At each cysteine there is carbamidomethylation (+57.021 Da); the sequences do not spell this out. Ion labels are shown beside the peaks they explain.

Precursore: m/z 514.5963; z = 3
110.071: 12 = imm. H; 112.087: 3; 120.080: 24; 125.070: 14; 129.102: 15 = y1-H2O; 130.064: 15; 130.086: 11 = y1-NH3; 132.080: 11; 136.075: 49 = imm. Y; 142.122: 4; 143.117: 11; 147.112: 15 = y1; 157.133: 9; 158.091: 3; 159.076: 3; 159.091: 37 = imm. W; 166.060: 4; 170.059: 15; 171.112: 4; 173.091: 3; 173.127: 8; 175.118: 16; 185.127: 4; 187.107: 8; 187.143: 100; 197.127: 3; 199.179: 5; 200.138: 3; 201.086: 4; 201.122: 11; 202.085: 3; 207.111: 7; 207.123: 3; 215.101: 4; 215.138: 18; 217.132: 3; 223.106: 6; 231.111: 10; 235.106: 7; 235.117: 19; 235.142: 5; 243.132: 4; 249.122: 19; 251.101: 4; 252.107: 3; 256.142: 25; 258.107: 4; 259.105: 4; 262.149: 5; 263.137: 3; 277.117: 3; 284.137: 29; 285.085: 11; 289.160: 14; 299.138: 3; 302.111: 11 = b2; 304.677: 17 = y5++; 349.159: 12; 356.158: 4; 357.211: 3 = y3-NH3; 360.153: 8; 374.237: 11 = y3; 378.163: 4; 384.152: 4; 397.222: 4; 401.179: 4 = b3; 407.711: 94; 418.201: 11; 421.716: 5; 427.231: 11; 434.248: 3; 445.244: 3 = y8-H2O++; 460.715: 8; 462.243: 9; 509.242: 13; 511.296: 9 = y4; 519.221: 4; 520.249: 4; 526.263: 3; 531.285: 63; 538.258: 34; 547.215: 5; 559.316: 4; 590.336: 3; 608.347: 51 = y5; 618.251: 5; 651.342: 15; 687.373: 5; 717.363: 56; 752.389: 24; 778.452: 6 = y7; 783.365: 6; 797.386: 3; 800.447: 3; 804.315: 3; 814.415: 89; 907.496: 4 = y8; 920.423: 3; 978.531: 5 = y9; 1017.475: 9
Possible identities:
1. WDVYAEGIPHNIK (almost certain)
Chemical formula: C72H104N18O20
Calculated monoisotopic mass: 1540.7674 Da
Bond coverage: 9 of 12
Protein match: Arachidonate 12-lipoxygenase, 12R-type-like (LOC115592157, A0A671WZH0)
Position in protein: 148-160
Organism: Sparus aurata
Stretches of unproven order: W1-D2, G7-I8, N11-I12
Likely interfering peptide: TIPWLENR (2+), giving 175.12: y1 | 215.14: b2 | 289.16: y2 | 418.20: y3 | 531.29: y4 | 717.36: y5 | 814.42: y6

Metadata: Derived from Sparus aurata. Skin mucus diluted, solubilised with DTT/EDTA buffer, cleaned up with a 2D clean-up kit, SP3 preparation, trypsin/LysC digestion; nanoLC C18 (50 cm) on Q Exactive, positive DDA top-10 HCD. Conditions of this sample: material: skin mucus; treatment: hypoxia. Digestion enzyme: trypsin. Instrument used: Q Exactive.